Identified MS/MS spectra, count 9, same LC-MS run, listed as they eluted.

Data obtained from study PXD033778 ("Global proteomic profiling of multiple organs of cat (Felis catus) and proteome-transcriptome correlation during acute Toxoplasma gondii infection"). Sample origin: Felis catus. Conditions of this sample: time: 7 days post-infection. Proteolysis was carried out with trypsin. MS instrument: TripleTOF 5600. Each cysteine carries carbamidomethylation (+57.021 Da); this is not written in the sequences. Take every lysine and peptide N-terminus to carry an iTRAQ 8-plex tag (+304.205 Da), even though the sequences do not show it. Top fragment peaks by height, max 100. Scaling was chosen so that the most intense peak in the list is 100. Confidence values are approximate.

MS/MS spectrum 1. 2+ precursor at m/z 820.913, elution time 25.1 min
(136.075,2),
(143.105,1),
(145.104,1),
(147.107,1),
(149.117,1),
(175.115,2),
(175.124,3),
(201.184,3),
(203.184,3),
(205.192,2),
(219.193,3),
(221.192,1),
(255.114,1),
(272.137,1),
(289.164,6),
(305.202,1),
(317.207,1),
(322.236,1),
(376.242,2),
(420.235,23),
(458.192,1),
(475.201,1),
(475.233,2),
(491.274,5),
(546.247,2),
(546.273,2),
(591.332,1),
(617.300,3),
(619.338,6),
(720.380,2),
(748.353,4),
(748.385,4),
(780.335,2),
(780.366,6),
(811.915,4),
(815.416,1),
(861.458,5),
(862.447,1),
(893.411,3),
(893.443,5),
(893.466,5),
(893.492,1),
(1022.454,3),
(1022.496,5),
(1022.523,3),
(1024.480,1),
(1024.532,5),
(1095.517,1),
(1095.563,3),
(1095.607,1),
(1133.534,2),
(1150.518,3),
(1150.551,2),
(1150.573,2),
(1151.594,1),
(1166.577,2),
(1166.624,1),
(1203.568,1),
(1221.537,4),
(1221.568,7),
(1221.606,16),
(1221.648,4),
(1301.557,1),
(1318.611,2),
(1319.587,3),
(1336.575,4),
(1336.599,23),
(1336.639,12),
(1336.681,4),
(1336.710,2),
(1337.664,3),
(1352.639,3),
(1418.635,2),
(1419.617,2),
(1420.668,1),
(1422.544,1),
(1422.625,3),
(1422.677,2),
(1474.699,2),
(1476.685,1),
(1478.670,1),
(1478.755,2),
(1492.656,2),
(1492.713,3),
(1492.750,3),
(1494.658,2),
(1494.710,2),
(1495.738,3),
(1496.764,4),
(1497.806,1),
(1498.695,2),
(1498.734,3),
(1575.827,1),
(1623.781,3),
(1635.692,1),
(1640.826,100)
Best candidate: DAQELYAAGENR (0.99)
Fragment annotation:
m/z 136.075: imm Y
m/z 272.137: y2-NH3
m/z 289.164: y2
m/z 420.235: b1
m/z 458.192: y4-NH3
m/z 475.233: y4
m/z 491.274: b2
m/z 546.273: y5
m/z 591.332: a3
m/z 617.300: y6
m/z 619.338: b3
m/z 720.380: a4
m/z 748.385: b4
m/z 780.366: y7
m/z 811.915: prec-H2O++
m/z 861.458: b5
m/z 893.443: y8
m/z 1022.496: y9
m/z 1024.532: b6
m/z 1095.563: b7
m/z 1133.534: y10-NH3
m/z 1150.551: y10
m/z 1166.577: b8
m/z 1203.568: y11-H2O
m/z 1221.568: y11
m/z 1352.639: b10
m/z 1640.826: prec

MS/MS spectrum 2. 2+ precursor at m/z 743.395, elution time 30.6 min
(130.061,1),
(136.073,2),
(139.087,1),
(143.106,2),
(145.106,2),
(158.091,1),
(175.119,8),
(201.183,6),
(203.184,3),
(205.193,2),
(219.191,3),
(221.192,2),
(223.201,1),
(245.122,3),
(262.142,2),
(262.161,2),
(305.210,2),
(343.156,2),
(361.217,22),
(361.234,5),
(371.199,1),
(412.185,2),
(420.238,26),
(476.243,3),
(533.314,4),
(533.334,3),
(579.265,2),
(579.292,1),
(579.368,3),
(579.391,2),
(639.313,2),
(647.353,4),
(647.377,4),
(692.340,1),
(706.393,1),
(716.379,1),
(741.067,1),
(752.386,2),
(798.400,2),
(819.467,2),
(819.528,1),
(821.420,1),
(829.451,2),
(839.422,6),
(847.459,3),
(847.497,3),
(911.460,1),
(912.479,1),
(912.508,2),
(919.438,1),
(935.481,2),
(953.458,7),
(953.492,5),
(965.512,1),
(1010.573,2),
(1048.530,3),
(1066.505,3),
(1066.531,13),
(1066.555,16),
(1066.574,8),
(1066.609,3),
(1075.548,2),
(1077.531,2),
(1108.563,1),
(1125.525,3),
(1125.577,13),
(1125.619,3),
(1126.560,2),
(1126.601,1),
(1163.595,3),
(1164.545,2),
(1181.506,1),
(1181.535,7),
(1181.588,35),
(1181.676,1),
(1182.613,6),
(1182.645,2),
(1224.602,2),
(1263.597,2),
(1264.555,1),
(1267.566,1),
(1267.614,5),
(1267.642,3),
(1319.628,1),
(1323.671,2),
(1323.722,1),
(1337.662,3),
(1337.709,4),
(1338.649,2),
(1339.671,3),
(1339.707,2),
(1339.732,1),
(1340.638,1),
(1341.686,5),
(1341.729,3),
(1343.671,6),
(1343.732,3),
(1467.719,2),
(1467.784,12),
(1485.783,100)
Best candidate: DINSLYDVSR (0.99)
Fragment annotation:
m/z 136.073: imm Y
m/z 158.091: y1-NH3
m/z 175.119: y1
m/z 245.122: y2-NH3
m/z 305.210: cleaved tag
m/z 361.217: y3
m/z 420.238: b1
m/z 476.243: y4
m/z 533.314: b2
m/z 639.313: y5
m/z 647.377: b3
m/z 716.379: b4-H2O
m/z 752.386: y6
m/z 821.420: y7-H2O
m/z 839.422: y7
m/z 847.497: b5
m/z 953.458: y8
m/z 1048.530: y9-H2O
m/z 1066.555: y9
m/z 1108.563: b7-NH3
m/z 1125.577: b7
m/z 1485.783: prec

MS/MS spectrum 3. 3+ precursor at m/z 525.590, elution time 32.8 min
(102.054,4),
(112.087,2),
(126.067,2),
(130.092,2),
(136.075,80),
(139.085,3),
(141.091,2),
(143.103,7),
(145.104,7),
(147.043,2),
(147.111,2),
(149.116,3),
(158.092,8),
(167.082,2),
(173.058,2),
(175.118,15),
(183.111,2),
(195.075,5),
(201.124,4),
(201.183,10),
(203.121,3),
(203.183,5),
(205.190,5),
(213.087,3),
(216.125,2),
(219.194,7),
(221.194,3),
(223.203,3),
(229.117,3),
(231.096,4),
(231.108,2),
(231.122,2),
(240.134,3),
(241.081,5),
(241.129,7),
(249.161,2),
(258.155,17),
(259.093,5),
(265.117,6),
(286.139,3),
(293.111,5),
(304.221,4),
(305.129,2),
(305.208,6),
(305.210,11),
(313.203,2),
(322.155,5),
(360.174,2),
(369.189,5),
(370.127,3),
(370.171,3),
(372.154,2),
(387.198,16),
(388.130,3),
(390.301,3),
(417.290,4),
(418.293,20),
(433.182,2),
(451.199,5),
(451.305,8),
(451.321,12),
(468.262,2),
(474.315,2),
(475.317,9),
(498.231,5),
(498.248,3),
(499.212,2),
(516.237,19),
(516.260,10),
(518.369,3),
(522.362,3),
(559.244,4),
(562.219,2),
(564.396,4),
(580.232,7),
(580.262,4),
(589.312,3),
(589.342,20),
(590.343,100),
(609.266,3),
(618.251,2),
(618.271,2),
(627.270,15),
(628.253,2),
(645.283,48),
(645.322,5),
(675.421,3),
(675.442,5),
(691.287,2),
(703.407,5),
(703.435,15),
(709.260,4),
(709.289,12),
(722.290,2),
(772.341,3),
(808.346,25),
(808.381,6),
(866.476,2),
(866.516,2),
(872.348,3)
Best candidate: LGDLYEEEM[Oxidation]R (0.99)
Fragment annotation:
m/z 102.054: imm E
m/z 112.087: imm R-NH3
m/z 136.075: imm Y
m/z 158.092: y1-NH3
m/z 175.118: y1
m/z 258.155: y2-CH4SO
m/z 286.139: int(GDL)
m/z 305.129: y2-NH3
m/z 305.210: cleaved tag
m/z 322.155: y2
m/z 387.198: y3-CH4SO
m/z 390.301: a1
m/z 418.293: b1
m/z 433.182: y3-H2O
m/z 451.199: y3
m/z 475.317: b2
m/z 516.237: y4-CH4SO
m/z 562.219: y4-H2O
m/z 580.232: y4
m/z 590.343: b3
m/z 645.283: y5-CH4SO
m/z 703.435: b4
m/z 709.289: y5
m/z 808.346: y6-CH4SO
m/z 866.476: b5
m/z 872.348: y6

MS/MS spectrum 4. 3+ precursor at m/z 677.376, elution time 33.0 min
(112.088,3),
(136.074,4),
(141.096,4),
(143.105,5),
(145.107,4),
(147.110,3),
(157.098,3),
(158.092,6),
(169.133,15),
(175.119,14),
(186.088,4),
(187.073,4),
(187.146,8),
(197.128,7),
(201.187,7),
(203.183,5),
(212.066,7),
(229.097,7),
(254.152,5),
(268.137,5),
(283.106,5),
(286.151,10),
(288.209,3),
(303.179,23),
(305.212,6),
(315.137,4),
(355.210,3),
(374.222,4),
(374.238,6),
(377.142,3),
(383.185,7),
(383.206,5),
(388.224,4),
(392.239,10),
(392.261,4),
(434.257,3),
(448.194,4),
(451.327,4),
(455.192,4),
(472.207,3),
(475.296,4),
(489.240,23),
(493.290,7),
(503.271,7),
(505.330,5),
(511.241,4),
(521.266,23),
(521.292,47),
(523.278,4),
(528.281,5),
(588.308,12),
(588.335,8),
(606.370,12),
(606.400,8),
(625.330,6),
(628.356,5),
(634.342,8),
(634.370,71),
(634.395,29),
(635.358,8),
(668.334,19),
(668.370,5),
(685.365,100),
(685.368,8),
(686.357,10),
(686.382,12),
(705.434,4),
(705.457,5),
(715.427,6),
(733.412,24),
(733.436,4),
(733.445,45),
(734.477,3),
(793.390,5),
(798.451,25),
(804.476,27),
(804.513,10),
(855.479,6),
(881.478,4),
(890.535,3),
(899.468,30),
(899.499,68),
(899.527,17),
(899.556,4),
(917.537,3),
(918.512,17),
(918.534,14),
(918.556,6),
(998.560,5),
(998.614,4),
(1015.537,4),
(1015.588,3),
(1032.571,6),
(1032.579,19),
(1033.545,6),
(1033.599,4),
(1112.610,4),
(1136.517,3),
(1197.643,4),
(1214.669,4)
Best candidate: SELVANNVTLPVGEQR (0.99)
Fragment annotation:
m/z 112.088: imm R-NH3
m/z 157.098: int(VG)
m/z 158.092: y1-NH3
m/z 169.133: int(PV-CO)
m/z 175.119: y1
m/z 186.088: int(AN)
m/z 187.073: int(GE)
m/z 197.128: int(PV)
m/z 254.152: int(PVG)
m/z 286.151: y2-NH3
m/z 303.179: y2
m/z 305.212: cleaved tag
m/z 392.239: b1
m/z 472.207: y4-NH3
m/z 489.240: y4
m/z 493.290: a2
m/z 503.271: b2-H2O
m/z 521.292: b2
m/z 588.308: y5
m/z 606.370: a3
m/z 634.370: b3
m/z 668.334: y6-NH3
m/z 685.365: y6
m/z 715.427: b4-H2O
m/z 733.436: b4
m/z 798.451: y7
m/z 804.476: b5
m/z 881.478: y8-H2O
m/z 899.499: y8
m/z 918.512: b6
m/z 998.560: y9
m/z 1015.537: b7-NH3
m/z 1032.571: b7
m/z 1112.610: y10
m/z 1214.669: b9-H2O

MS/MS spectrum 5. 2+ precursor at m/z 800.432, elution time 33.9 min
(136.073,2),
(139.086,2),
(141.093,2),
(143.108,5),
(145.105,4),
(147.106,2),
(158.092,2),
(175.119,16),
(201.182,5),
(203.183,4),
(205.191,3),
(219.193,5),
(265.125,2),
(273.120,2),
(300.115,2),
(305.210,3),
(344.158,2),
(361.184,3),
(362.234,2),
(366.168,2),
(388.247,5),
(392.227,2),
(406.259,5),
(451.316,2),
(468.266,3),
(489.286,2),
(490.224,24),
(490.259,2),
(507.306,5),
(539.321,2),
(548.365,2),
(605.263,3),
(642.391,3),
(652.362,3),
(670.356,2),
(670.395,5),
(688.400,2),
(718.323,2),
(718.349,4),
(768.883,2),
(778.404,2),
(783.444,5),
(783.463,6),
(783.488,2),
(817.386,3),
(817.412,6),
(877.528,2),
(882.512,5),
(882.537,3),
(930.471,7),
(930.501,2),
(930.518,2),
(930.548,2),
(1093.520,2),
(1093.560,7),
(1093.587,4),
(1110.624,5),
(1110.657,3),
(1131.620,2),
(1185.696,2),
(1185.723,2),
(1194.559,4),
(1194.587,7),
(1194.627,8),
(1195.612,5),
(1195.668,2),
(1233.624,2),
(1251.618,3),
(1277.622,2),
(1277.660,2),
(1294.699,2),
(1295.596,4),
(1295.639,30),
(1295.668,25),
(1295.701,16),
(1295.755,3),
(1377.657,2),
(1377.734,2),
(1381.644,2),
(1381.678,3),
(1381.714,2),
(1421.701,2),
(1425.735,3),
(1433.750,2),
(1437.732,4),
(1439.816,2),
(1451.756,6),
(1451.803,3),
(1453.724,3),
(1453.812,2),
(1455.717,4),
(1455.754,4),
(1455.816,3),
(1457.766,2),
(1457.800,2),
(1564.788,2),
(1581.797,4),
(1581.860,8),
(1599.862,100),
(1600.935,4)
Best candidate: TTYLVLDEADR (0.99)
Fragment annotation:
m/z 136.073: imm Y
m/z 158.092: y1-NH3
m/z 175.119: y1
m/z 273.120: y2-NH3
m/z 344.158: y3-NH3
m/z 361.184: y3
m/z 406.259: b1
m/z 490.224: y4
m/z 507.306: b2
m/z 605.263: y5
m/z 652.362: b3-H2O
m/z 718.349: y6
m/z 783.463: b4
m/z 817.412: y7
m/z 882.512: b5
m/z 930.501: y8
m/z 1093.560: y9
m/z 1110.624: b7
m/z 1194.587: y10
m/z 1425.735: b10
m/z 1599.862: prec

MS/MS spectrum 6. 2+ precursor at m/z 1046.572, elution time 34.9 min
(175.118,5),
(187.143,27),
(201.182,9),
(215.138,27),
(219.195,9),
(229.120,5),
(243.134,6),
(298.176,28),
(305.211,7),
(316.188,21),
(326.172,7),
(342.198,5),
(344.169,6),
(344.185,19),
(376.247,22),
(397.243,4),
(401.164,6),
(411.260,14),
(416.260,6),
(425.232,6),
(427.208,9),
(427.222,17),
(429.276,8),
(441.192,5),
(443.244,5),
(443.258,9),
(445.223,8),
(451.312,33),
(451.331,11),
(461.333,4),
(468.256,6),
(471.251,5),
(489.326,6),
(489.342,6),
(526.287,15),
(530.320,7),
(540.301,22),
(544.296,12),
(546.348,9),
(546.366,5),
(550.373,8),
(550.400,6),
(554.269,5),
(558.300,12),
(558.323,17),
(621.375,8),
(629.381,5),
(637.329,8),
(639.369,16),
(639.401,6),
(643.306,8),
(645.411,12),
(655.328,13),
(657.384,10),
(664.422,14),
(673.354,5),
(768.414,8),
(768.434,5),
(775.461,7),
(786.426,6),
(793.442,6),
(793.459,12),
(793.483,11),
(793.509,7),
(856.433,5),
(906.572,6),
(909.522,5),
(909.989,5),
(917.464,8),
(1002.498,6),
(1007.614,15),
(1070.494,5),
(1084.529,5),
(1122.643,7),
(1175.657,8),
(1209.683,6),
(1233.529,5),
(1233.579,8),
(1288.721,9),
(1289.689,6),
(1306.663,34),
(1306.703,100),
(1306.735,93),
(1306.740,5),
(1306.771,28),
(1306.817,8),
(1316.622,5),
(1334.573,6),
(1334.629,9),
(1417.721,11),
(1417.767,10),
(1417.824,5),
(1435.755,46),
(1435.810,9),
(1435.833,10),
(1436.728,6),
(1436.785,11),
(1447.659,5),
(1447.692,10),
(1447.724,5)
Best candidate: AIGVLTSGGDAQGMNAAVR (0.90)
Fragment annotation:
m/z 175.118: y1
m/z 305.211: cleaved tag
m/z 376.247: b1
m/z 416.260: y4
m/z 461.333: a2
m/z 489.326: b2
m/z 546.348: b3
m/z 645.411: b4
m/z 917.464: y9
m/z 1175.657: b10
m/z 1233.579: y13
m/z 1316.622: y14-H2O
m/z 1334.629: y14
m/z 1447.692: y15

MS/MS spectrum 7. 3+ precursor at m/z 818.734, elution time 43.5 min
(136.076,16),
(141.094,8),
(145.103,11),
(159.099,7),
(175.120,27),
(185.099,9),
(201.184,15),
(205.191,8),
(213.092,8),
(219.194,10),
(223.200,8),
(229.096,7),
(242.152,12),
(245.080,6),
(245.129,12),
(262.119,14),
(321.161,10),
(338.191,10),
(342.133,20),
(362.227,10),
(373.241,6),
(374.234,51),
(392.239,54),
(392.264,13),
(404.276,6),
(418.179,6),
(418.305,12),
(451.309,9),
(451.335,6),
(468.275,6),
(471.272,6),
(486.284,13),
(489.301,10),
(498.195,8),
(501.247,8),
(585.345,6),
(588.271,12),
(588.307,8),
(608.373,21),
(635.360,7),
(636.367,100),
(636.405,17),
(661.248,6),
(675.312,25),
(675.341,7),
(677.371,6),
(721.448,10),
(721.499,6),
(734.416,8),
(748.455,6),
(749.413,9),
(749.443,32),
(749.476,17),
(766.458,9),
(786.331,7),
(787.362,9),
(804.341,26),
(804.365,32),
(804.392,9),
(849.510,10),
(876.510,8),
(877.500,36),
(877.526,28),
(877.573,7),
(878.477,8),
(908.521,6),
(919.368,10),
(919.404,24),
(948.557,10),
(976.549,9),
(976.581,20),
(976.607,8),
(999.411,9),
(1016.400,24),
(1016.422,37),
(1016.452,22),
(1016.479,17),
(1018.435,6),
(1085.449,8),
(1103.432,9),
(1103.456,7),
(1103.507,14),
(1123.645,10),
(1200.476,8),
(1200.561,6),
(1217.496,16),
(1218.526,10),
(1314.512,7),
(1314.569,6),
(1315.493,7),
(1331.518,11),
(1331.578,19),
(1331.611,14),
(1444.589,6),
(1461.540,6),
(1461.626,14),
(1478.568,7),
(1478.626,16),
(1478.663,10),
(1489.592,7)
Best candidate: SPFLQVFNNSPDESSYYR (0.99)
Fragment annotation:
m/z 136.076: imm Y
m/z 175.120: y1
m/z 321.161: y2-NH3
m/z 392.239: b1
m/z 489.301: b2
m/z 501.247: y3
m/z 588.271: y4
m/z 608.373: a3
m/z 636.367: b3
m/z 675.312: y5
m/z 721.448: a4
m/z 749.443: b4
m/z 786.331: y6-H2O
m/z 804.341: y6
m/z 849.510: a5
m/z 877.500: b5
m/z 919.368: y7
m/z 976.581: b6
m/z 999.411: y8-NH3
m/z 1016.422: y8
m/z 1085.449: y9-H2O
m/z 1103.456: y9
m/z 1123.645: b7
m/z 1200.476: y10-NH3
m/z 1217.496: y10
m/z 1314.512: y11-NH3
m/z 1331.518: y11
m/z 1478.626: y12

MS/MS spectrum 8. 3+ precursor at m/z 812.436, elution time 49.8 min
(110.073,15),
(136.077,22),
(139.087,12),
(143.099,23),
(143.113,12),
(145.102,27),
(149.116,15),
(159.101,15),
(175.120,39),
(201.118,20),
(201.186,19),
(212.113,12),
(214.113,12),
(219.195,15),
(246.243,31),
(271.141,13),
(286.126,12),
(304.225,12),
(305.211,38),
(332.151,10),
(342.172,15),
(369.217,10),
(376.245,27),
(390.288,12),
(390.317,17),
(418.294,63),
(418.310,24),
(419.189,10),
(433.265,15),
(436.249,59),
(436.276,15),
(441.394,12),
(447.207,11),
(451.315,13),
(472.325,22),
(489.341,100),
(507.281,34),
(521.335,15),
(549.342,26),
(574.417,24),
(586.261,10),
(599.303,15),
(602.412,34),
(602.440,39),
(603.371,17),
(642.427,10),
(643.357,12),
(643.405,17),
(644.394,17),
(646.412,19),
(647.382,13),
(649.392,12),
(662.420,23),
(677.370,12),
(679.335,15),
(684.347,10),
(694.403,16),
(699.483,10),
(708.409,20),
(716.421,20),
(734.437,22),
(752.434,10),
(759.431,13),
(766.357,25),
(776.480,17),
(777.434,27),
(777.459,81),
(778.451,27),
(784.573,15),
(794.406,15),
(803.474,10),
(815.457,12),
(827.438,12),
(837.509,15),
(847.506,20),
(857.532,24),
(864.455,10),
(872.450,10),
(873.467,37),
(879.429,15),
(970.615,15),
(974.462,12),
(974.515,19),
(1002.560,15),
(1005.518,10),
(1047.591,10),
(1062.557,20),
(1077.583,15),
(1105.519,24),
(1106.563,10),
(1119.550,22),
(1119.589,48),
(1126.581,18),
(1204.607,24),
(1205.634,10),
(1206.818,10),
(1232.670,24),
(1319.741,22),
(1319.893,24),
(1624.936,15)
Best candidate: MLLDPMGGIVMTNDGNAILR (0.99)
Fragment annotation:
m/z 175.120: y1
m/z 305.211: cleaved tag
m/z 436.249: b1
m/z 472.325: y4
m/z 521.335: a2
m/z 549.342: b2
m/z 662.420: b3
m/z 759.431: b4-H2O
m/z 777.459: b4
m/z 872.450: y8
m/z 1062.557: b7
m/z 1119.589: b8
m/z 1232.670: b9

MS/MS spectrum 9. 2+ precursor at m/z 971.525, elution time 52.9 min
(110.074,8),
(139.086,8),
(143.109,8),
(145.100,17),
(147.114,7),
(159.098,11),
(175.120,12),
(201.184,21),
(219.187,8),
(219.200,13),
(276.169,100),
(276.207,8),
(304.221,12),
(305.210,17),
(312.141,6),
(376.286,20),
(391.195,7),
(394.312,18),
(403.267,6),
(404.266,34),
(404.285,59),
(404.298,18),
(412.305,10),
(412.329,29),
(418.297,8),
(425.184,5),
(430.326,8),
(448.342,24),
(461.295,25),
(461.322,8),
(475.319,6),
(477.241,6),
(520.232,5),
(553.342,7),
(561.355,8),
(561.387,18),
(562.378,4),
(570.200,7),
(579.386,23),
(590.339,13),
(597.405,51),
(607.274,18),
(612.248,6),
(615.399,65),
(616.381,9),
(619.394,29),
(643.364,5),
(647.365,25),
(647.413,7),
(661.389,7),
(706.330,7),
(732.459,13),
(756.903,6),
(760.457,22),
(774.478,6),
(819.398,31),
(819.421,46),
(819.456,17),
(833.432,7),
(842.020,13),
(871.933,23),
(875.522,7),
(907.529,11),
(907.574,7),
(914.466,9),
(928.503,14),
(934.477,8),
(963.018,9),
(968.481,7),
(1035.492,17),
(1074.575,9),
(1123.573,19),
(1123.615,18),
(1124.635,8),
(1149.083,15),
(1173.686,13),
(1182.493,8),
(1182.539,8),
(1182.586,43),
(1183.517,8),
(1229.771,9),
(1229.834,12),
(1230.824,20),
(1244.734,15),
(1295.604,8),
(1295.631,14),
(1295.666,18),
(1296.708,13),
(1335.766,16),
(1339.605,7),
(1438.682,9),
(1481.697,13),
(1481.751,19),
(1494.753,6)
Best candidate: VGWIFTDLVSEDTR (0.99)
Fragment annotation:
m/z 175.120: y1
m/z 276.169: y2
m/z 376.286: a1
m/z 391.195: y3
m/z 404.285: b1
m/z 461.295: b2
m/z 520.232: y4
m/z 607.274: y5
m/z 619.394: a3
m/z 706.330: y6
m/z 760.457: b4
m/z 819.421: y7
m/z 907.529: b5
m/z 963.018: prec-NH3++
m/z 1035.492: y9
m/z 1123.615: b7
m/z 1182.586: y10
m/z 1295.631: y11
m/z 1335.766: b9
m/z 1481.751: y12